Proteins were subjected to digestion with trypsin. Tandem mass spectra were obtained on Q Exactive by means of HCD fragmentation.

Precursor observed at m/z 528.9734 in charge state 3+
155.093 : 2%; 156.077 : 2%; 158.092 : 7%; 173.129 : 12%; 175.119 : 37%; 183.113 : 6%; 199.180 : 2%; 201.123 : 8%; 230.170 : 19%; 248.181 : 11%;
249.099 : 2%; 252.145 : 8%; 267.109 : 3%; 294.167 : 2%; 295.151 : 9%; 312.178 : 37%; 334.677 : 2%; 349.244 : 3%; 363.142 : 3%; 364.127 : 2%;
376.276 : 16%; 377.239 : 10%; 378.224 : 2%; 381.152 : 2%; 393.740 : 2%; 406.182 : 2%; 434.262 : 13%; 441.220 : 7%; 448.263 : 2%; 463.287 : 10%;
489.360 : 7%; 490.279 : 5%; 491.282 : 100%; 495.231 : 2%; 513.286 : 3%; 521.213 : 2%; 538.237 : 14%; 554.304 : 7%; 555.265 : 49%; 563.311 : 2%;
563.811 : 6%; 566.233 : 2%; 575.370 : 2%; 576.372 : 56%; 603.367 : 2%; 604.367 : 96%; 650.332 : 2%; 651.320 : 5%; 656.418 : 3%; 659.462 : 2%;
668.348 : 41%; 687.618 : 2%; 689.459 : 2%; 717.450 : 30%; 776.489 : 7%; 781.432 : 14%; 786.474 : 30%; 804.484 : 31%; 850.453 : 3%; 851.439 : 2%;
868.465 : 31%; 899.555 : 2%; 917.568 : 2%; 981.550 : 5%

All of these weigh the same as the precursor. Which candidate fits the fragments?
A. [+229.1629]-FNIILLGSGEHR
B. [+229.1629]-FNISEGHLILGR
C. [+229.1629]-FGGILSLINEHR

The answer is C.

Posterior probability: 99%
Fragment matches: y1-NH3 158.092, internal LS-CO 173.129, y1 175.119, internal LS-H2O 183.113, internal LS 201.123, cleaved tag 230.170, internal EH-H2O 249.099, internal EH 267.109, y2-H2O 294.167, y2-NH3 295.151, y2 312.178, y5(2+) 334.677, a1 349.244, internal NEH-H2O 363.142, b1 377.239, internal NEH 381.152, b2 434.262, y3 441.220, a3 463.287, b3 491.282, y4-NH3 538.237, y4 555.265, a4 576.372, b4 604.367, y5-H2O 650.332, y5-NH3 651.320, y5 668.348, a5 689.459, b5 717.450, a6 776.489, y6 781.432, b6-H2O 786.474, b6 804.484, y7-H2O 850.453, y7-NH3 851.439, y7 868.465, b7-H2O 899.555, b7 917.568, y8 981.550